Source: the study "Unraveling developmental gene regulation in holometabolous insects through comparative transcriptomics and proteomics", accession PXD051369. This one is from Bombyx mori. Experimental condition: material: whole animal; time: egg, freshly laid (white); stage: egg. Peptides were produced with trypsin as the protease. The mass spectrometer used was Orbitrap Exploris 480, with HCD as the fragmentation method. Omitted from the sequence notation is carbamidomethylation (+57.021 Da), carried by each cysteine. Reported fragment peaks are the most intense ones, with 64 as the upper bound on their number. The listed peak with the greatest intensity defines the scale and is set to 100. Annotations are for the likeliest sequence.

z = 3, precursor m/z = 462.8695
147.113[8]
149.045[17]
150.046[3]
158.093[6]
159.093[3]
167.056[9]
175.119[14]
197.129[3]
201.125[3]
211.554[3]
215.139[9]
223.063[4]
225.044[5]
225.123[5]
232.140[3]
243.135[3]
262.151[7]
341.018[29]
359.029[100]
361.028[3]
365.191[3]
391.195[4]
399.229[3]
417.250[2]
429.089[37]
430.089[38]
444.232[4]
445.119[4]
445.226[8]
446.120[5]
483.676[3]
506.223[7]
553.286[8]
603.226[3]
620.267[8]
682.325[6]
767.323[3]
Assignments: 158.09 [y1-17], 175.12 [y1], 262.15 [y2], 391.20 [y3], 506.22 [b4], 603.23 [y5-17], 620.27 [b5], 767.32 [y6]
Proposed peptide: TKM[Oxidation]ENFNDESR (90%)
Modified residues: oxidation on M3
Formula: C55H87N17O23S
Calculated mass: 1385.5881 Da
Error: -1.1 ppm
Backbone bonds with an ion: 5 of 10
Protein: Replication protein A subunit (BmRPA1, Q5TLD3)
Taxon: Bombyx mori
Precursor neutral mass: 1385.587 Da
Order not fixed by the main ion series: T1-E4, F6-D8